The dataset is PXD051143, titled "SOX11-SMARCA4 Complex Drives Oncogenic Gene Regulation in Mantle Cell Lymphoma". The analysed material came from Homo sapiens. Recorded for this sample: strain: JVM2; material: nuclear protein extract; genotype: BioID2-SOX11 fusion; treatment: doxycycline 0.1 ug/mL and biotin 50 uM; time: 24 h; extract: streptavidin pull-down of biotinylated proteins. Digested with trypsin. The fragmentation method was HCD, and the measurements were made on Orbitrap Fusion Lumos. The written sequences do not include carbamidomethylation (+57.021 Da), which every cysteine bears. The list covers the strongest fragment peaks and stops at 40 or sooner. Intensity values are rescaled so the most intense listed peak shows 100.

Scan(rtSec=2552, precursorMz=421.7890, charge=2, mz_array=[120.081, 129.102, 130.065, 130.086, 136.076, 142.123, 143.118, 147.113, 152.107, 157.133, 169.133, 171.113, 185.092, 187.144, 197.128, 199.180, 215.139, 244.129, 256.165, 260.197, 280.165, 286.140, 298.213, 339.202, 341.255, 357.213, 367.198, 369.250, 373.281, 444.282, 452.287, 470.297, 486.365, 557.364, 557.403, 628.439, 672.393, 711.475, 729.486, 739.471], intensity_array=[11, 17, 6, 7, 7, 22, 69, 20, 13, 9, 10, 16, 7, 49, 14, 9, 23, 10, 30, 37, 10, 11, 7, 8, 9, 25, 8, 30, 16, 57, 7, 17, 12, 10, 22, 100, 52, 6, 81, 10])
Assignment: LTAALILK - confident, 99%
Monoisotopic mass: 841.5637 Da | Backbone bonds with an ion: 7 of 7 | Protein: AT-rich interactive domain-containing protein 2 (ARID2, Q68CP9) | Location: 1770-1777 | Protein's organism: Homo sapiens | Neutral mass: 841.563 Da
Peak annotations:
y1 +K 147.113
y2 +L 260.197
y3 +I 373.281
y4 +L 486.365
y5 +A 557.403
y6 +A 628.439
y7 +T 729.486
b2 +LT 215.139
b4 +AA 357.213
b5 +L 470.297
y1-H2O 129.102
y1-NH3 130.086
y7-H2O 711.475
b2-H2O 197.128
b4-H2O 339.202
b5-H2O 452.287
a2 187.144
internal TAA 244.129
internal AAL 256.165
internal ALI 298.213
internal AALI 369.250
Likely also present: GLDIPSIK (2+), giving b2 171.113, b3 286.140, y4 444.282, y5 557.364, y6 672.393